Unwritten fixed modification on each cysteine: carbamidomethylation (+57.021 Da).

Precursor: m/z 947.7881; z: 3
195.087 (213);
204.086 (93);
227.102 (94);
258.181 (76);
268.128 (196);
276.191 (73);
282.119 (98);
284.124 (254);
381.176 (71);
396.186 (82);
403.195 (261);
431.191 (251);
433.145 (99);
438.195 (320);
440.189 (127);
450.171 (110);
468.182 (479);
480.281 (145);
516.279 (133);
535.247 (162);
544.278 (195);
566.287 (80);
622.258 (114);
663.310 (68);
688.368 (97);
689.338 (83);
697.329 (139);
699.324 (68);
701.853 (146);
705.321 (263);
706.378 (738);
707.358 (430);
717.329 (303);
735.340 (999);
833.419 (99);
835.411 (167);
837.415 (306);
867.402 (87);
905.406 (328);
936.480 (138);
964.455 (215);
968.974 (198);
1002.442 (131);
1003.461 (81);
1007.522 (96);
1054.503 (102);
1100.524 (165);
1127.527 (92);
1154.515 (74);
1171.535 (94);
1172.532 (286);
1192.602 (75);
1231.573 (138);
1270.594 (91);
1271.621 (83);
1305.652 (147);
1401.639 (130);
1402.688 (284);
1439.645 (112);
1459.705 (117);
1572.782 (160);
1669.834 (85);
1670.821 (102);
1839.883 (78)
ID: none found

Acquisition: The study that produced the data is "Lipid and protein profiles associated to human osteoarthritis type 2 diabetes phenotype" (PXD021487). This sample is of Homo sapiens origin. Human articular cartilage from osteoarthritis patients with or without type 2 diabetes was profiled to find protein (and lipid) differences linked to the metabolic osteoarthritis/diabetes phenotype. The proteomic part uses label-free shotgun LC-MS/MS of cartilage digests. Sample details: material: cartilage tissue; clinical group: osteoarthritis; extract: tryptic peptide digest. Digest: trypsin. Instrument: Q Exactive, HCD.